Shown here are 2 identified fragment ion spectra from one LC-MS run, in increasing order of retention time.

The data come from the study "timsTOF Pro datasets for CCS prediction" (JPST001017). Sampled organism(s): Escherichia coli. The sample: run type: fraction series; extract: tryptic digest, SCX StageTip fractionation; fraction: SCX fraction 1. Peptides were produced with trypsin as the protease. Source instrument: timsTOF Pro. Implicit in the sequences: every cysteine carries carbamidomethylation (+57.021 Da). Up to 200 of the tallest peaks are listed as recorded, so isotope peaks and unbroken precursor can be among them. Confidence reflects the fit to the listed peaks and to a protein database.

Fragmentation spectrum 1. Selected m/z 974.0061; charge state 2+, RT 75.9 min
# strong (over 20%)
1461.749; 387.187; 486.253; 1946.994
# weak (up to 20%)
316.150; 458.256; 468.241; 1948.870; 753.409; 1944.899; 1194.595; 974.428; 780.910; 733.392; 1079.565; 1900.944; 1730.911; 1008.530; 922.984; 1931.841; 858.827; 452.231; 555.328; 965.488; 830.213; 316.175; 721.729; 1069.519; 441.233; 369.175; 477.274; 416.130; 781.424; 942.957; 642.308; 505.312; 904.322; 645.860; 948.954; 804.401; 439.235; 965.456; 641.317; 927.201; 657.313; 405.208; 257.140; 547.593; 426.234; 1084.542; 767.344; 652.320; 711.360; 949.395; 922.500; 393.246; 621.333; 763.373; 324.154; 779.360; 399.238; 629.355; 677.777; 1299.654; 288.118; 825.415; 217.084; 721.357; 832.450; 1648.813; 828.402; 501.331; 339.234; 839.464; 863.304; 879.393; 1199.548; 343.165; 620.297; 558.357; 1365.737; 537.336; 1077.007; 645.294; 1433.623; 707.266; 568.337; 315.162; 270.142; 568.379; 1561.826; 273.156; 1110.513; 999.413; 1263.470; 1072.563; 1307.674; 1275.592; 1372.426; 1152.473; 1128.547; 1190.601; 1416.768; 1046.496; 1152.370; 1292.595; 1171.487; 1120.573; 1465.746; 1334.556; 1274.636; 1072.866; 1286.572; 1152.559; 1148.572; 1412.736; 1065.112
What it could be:
  SEVAVPGIDASTFDGIIQK (firm, 99%)
Source protein: Peroxiredoxin OsmC (osmC, P0C0L2)
Residues whose order the peaks leave open: S1-E2, P6-G7, S11-D14, I16-K19
Annotation: 501.33 [y4]; 558.36 [y5]; 1008.53 [y9]; 1079.57 [y10]; 1194.60 [y11]; 1307.67 [y12]; 1461.75 [y14]; 780.91 [y15 2+]; 1730.91 [y17]; 217.08 [b2]; 316.15 [b3]; 387.19 [b4]; 486.25 [b5]; 753.41 [b8]; 369.18 [b4-H2O]; 468.24 [b5-H2O]; 458.26 [a5]; 965.49 [prec-NH3 2+]; 1946.99 [prec]

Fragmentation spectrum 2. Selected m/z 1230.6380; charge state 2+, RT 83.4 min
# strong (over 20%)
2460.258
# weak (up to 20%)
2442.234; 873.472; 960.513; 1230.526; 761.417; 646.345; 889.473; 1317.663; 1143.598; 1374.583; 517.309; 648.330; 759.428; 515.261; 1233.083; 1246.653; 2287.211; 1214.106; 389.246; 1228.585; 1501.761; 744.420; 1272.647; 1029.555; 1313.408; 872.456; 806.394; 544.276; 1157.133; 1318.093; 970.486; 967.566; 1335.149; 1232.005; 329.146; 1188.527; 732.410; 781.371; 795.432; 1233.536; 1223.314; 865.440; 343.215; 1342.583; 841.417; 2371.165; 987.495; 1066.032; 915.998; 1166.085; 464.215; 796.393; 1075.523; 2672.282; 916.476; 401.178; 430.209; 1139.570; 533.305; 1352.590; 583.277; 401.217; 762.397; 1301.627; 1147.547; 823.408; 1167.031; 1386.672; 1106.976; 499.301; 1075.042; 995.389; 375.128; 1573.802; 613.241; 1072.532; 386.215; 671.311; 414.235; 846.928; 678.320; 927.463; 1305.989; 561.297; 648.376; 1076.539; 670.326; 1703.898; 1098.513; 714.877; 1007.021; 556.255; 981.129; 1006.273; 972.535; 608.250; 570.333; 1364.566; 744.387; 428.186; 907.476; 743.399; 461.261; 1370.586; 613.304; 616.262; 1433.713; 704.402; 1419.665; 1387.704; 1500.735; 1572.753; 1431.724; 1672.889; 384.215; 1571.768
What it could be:
  LAQFTSLQADLENGVNLEQTIR (good, 90%)
Source protein: Formate acetyltransferase 1 (pflB, P09373)
Residues whose order the peaks leave open: L1-T5, T20-R22
Annotation: 389.25 [y3]; 517.31 [y4]; 646.35 [y5]; 759.43 [y6]; 873.47 [y7]; 972.54 [y8]; 1029.56 [y9]; 1143.60 [y10]; 1272.65 [y11]; 1500.74 [y13]; 1571.77 [y14]; 561.30 [b5]; 648.33 [b6]; 761.42 [b7]; 889.47 [b8]; 960.51 [b9]; 1075.52 [b10]; 1317.66 [b12]; 1431.72 [b13]; 499.30 [y4-H2O]; 841.42 [y15-H2O 2+]; 1066.03 [y19-NH3 2+]; 544.28 [b5-NH3]; 743.40 [b7-H2O]; 744.39 [b7-NH3]; 872.46 [b8-NH3]; 533.31 [a5]; 2460.26 [prec]